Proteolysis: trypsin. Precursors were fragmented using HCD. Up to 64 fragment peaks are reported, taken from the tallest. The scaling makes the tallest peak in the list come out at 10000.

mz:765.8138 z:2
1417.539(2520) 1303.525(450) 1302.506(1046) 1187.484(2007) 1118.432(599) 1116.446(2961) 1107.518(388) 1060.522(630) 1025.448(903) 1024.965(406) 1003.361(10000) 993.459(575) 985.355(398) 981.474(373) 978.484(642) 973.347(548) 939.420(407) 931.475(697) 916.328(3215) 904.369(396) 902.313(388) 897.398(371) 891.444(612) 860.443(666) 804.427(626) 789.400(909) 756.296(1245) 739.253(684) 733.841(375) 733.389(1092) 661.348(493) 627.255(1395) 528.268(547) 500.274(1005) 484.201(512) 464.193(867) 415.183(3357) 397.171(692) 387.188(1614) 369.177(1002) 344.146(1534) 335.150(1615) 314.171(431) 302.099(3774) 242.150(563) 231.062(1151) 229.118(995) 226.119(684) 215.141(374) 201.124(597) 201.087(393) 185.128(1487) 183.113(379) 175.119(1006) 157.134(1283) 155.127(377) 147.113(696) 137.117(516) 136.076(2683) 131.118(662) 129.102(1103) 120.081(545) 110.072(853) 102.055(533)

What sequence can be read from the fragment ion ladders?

Precursor neutral mass is 1529.613 Da (m/z 765.8138, charge state 2+).

y series, C-terminal end first, starting from the mass of water plus a proton (19.018):
y1 175.119: +156.101 = R
y2 335.150: +160.031 = C(+57.02)
y3 464.193: +129.043 = E
y4 627.255: +163.062 = Y
y5 756.296: +129.041 = E
y6 916.328: +160.032 = C(+57.02)
y7 1003.361: +87.033 = S
y8 1116.446: +113.085 = L/I
y9 1187.484: +71.038 = A
y10 1302.506: +115.022 = D
y11 1417.539: +115.033 = a mass that would fit D
Taking the last y ion from MH+ leaves 113.08 = L/I

The b ladder begins at 1.007 (a proton) and is read from the N-terminus:
b2 229.118: +228.111 = perhaps D + L/I, or E + V, or M + P (order unknown)
b3 344.146: +115.028 = D
b4 415.183: +71.037 = A
b5 528.268: +113.085 = L/I
b? 904.369: +376.101 = a gap, left open

Putting the steps together: L<115.033>DALSC(cam)EYEC(cam)R. This is not a full sequence. I and L are not distinguished.

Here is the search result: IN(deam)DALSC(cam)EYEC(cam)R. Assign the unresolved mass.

The gap of 115.033 is N(deam), calculated 115.027.
Total: 1529.613 Da calculated, 1529.613 Da from the precursor.

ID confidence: high, 99%
Annotation:
- y1, 175.119
- y2, 335.150
- y3, 464.193
- y4, 627.255
- y5, 756.296
- y6, 916.328
- y7, 1003.361
- y8, 1116.446
- y9, 1187.484
- y10, 1302.506
- y11, 1417.539
- b2, 229.118
- b3, 344.146
- b4, 415.183
- b5, 528.268
- b8, 904.369
- y7-H2O, 985.355
- b4-H2O, 397.171
- a2, 201.124
- a4, 387.188
- a5, 500.274
- internal AL-CO, 157.134
- internal AL, 185.128
- internal N(deam)D, 231.062
- internal N(deam)DA, 302.099
- imm. E, 102.055
- imm. Y, 136.076